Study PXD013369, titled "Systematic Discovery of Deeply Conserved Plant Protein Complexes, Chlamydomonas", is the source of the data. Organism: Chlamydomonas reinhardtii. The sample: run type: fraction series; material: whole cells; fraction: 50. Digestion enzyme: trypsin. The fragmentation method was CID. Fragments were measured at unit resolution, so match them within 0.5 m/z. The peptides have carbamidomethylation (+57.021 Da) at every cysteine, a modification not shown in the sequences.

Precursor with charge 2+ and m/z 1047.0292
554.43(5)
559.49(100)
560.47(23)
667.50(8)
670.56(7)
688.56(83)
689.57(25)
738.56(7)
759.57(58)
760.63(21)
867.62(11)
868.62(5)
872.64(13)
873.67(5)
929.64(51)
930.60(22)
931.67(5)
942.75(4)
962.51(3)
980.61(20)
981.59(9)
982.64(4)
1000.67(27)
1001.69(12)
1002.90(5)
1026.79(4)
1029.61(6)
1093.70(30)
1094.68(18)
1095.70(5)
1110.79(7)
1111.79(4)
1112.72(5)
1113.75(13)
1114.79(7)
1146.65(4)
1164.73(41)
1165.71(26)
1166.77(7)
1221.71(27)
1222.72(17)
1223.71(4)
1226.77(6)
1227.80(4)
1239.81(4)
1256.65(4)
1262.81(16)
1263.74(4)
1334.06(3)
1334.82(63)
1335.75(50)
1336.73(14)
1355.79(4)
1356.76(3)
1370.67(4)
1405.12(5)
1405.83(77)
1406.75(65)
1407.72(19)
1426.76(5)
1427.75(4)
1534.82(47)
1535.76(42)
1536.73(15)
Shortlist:
#1 [Gln->pyro-Glu]-QEGAAGGLAELLAGLAEPAESR (0.99)
Monoisotopic mass: 2092.0437 Da
Mass error: +0.1 ppm
Backbone bonds with an ion: 11 of 21
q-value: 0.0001
Source protein: phosphoglucomutase (alpha-D-glucose-1,6-bisphosphate-dependent) (CHLRE_03g144707v5, A0A2K3DV69)
Location: 571-592
Matched peaks: 559.49 [y5], 688.56 [y6], 759.57 [y7], 872.64 [y8], 929.64 [y9], 1000.67 [y10], 1113.75 [y11], 1226.77 [y12], 1355.79 [y13], 1426.76 [y14], 554.43 [b7], 667.50 [b8], 738.56 [b9], 867.62 [b10], 980.61 [b11], 1093.70 [b12], 1164.73 [b13], 1221.71 [b14], 1334.82 [b15], 1405.83 [b16], 1534.82 [b17], 962.51 [b11-18], 1146.65 [b13-18], 560.47 [y5 13C], 689.57 [y6 13C], 760.63 [y7 13C], 868.62 [b10 13C], 873.67 [y8 13C], 930.60 [y9 13C], 981.59 [b11 13C], 1001.69 [y10 13C], 1094.68 [b12 13C], 1114.79 [y11 13C], 1165.71 [b13 13C], 1222.72 [b14 13C], 1227.80 [y12 13C], 1335.75 [b15 13C], 1356.76 [y13 13C], 1406.75 [b16 13C], 1427.75 [y14 13C], 1535.76 [b17 13C]